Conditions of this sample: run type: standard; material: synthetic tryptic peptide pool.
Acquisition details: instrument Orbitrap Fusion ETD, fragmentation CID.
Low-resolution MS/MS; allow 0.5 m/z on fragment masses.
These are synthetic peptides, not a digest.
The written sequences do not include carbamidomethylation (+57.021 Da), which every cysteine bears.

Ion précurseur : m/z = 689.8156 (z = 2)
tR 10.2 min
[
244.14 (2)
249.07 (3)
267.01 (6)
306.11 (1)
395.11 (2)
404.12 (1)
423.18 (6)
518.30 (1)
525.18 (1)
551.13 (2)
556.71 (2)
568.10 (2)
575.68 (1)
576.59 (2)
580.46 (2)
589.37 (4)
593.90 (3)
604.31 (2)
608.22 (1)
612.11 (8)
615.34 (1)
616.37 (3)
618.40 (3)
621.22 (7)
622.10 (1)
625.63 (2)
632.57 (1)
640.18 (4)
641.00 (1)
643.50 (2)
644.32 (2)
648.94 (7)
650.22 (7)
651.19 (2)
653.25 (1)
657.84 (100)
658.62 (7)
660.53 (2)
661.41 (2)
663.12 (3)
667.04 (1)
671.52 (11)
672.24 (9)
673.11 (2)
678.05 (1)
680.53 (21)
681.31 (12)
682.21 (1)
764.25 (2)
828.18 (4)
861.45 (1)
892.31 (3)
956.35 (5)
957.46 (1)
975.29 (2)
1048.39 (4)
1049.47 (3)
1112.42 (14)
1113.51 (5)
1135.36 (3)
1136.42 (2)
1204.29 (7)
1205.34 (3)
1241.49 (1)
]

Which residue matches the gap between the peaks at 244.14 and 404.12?
The difference is 159.98, which corresponds to cysteine (C) with carbamidomethylation, residue mass 160.03.

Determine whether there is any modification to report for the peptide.
Yep: oxidation on M6.

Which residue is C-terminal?
The residue is lysine (K).

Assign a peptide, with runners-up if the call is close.
HEGVKM(ox)YNCPK
P(correct): 0.99
Lower-ranked matches: n/a

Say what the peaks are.
y2 244.14, b2-H2O 249.07, b2 267.01, y3 404.12, b4 423.18, y9(2+) 556.71, y10-H2O(2+) 612.11, y10(2+) 621.22, p-H2O(2+) 680.53, y6 828.18, y7 956.35, y9 1112.42, y9 13C 1113.51, b9 1135.36, b9 13C 1136.42

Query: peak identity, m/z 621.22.
What appears at m/z 621.22 is y10(2+), namely the last 10 residues (EGVKMYNCPK), charge 2+.

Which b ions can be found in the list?
b2, b4 and b9.

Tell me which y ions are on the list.
y2, y3, y6, y7, y9 and y10.